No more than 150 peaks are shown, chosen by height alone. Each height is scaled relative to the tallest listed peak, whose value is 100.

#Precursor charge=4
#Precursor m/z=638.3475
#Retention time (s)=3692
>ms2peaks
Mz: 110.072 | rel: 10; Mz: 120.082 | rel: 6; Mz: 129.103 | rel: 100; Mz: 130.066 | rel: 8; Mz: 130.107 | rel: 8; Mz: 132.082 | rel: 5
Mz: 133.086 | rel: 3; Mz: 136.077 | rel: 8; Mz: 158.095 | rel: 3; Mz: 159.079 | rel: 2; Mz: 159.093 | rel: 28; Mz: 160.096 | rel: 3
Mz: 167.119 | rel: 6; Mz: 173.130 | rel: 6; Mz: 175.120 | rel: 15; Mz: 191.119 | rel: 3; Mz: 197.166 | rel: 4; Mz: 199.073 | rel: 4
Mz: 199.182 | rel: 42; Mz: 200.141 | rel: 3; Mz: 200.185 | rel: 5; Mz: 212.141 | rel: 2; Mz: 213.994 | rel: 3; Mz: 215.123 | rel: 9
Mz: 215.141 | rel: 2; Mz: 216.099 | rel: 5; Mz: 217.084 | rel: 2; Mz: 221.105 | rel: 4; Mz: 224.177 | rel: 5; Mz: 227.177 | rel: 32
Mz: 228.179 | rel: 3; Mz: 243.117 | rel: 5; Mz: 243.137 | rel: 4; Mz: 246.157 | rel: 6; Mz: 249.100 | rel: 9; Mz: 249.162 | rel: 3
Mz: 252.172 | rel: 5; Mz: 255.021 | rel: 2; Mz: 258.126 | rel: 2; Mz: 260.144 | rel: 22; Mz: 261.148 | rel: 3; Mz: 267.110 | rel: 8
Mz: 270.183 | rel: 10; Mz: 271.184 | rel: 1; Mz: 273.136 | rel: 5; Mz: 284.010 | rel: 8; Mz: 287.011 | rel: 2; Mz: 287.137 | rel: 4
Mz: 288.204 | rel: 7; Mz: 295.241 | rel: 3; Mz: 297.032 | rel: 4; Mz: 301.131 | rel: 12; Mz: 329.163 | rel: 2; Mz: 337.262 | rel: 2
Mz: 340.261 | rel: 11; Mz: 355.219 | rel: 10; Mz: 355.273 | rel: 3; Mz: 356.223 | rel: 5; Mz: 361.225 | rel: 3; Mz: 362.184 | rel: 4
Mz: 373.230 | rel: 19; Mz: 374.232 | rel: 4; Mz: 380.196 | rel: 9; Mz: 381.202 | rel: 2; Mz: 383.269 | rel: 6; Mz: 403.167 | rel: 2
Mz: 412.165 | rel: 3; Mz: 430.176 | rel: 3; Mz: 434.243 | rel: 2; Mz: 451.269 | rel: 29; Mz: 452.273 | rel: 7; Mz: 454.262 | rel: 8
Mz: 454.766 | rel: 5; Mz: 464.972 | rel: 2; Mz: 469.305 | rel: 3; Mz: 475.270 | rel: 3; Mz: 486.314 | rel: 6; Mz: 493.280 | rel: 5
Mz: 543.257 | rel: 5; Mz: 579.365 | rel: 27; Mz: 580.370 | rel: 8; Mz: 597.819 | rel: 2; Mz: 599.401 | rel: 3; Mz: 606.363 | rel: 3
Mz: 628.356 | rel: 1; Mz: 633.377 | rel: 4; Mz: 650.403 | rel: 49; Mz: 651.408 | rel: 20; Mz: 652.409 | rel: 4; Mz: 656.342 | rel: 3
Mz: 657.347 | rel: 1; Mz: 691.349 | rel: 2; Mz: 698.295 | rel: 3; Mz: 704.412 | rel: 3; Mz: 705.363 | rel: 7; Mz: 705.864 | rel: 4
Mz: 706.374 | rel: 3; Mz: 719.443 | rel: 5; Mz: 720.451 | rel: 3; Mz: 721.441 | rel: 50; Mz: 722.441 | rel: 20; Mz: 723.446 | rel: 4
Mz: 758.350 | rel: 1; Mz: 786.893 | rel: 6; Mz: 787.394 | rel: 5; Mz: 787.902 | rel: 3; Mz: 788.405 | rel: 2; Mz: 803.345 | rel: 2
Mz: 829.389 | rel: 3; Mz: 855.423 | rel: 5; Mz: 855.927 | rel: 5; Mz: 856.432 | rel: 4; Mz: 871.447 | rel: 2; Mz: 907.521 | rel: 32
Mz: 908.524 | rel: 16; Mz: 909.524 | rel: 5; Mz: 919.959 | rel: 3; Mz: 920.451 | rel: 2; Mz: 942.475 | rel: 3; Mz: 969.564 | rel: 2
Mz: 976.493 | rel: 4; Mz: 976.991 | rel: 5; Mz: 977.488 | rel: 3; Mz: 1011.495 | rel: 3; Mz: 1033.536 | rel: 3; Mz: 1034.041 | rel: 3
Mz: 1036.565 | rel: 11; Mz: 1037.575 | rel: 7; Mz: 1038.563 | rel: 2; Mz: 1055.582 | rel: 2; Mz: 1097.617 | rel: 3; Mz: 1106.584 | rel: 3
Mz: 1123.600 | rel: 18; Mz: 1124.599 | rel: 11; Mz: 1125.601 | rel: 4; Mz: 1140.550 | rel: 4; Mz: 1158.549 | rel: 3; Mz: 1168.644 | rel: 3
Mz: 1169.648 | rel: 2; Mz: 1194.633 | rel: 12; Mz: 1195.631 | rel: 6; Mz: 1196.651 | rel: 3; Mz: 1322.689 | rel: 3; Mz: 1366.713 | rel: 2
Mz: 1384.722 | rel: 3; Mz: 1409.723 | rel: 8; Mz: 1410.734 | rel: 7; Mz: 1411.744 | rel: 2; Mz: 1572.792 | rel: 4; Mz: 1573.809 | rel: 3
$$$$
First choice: MKLIILEHYSQASEWAAKYIR
Match confidence: 99%
Mods: none; Formula: C118H184N30O31S; Calculated monoisotopic mass: 2549.3465 Da; Intensity explained: 72%; Protein: Glucosamine-6-phosphate deaminase 1 (GNPDA1, P46926); Protein positions: 1-21
Explained peaks:
y6	721.441
y5	650.403
int LI-CO	199.182
int LI	227.177
y7	907.521
y3	451.269
immonium W	159.093
y4	579.365
b2	260.144
y6 iso1	722.441
y5 iso1	651.408
b3	373.230
y9	1123.600
y7 iso1	908.524
y1	175.120
y10	1194.633
int HY	301.131
y8	1036.565
y9 iso1	1124.599
int LII	340.261
immonium H	110.072
b3-H2O	355.219
int EH-H2O	249.100
int LEH	380.196
y4 iso1	580.370
y12	1409.723
immonium Y	136.077
int EH	267.110
y7(2+)	454.262
y8 iso1	1037.575
y12 iso1	1410.734
y12(2+)	705.363
y2	288.204
y3 iso1	452.273
b4	486.314
y13(2+)	786.893
y10 iso1	1195.631
int LI-CO iso1	200.185
y14(2+) iso1	855.927
int SQ	216.099
int ILE	356.223
int ILEH	493.280
int LEHY	543.257
int HY-CO	273.136
y7(2+) iso1	454.766
y14(2+)	855.423
y13(2+) iso1	787.394
y7 iso2	909.524
y16(2+) iso1	976.991
b2-NH3	243.117
y9 iso2	1125.601
y12(2+) iso1	705.864
int LEH-H2O	362.184
y13	1572.792
int SE-H2O	199.073
y6 iso2	723.446
y5-NH3	633.377
b3 iso1	374.232
int SQA	287.137
y16(2+)	976.493
y5 iso2	652.409
y14(2+) iso2	856.432
int LE	243.137
y16(2+) iso2	977.488
int LI iso1	228.179
y6(2+)	361.225
immonium W iso1	160.096
b16-NH3(2+)	942.475
int IILE	469.305
int EHY	430.176
y6-NH3	704.412
int KLI	355.273
b2 iso1	261.148
y11	1322.689
y1-NH3	158.095
y13(2+) iso2	787.902
y15(2+)	919.959
int EHY-H2O	412.165
int AK	200.141
b5	599.401
int LE-CO	215.141
int WA	258.126
y12 iso2	1411.744
y13(2+) iso3	788.405
int LEH iso1	381.202
int WAA	329.163
int SE	217.084
y3-NH3	434.243
y10(2+)	597.819
int AS	159.079

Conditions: Sample from Homo sapiens. Digested with trypsin. How were the ions fragmented? By HCD.